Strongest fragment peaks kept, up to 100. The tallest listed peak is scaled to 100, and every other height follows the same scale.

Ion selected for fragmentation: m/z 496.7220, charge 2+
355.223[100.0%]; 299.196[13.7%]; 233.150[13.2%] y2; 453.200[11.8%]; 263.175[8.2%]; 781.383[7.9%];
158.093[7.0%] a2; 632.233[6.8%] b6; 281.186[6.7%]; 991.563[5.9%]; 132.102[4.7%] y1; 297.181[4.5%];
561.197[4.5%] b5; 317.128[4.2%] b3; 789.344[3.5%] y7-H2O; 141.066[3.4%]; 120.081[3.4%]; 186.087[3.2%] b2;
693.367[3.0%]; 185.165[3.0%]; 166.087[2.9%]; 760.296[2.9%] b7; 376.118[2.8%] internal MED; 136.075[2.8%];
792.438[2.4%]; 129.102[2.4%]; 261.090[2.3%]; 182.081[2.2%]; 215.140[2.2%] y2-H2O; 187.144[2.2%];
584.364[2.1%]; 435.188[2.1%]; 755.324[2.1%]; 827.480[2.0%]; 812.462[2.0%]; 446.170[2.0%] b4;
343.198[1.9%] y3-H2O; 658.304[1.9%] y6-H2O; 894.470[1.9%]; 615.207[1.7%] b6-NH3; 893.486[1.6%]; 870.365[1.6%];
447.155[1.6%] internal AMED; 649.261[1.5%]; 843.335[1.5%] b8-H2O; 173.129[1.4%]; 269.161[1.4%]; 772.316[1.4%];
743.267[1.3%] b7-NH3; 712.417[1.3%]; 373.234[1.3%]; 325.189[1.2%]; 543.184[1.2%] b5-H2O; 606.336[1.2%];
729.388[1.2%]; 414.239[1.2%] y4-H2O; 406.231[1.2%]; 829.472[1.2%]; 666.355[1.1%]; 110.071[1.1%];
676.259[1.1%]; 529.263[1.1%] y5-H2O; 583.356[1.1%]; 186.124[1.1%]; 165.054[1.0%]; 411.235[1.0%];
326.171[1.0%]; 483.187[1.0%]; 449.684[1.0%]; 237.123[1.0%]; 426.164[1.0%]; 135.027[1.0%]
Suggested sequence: NAMEDAQTL
Conf.: secure
Alternative assignments: nothing close
PTMs: none | Chemical formula: C39H65N11O17S | Matched intensity: 23% | Bonds covered: 7 of 8 | Protein match: Annexin A4 (ANXA4, P09525) | Taxon: Homo sapiens | Neutral mass: 991.429 Da | Stretches of unproven order: N1-A2

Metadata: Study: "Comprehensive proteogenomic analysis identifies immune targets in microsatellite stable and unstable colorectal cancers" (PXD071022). The material is from Homo sapiens. Sample conditions: material: primary tumor tissue (colon); clinical group: colorectal adenocarcinoma; extract: HLA class I peptides (W6/32 immunoprecipitation). The peptides were measured without protease digestion. Mass spectrometer: Orbitrap Ascend.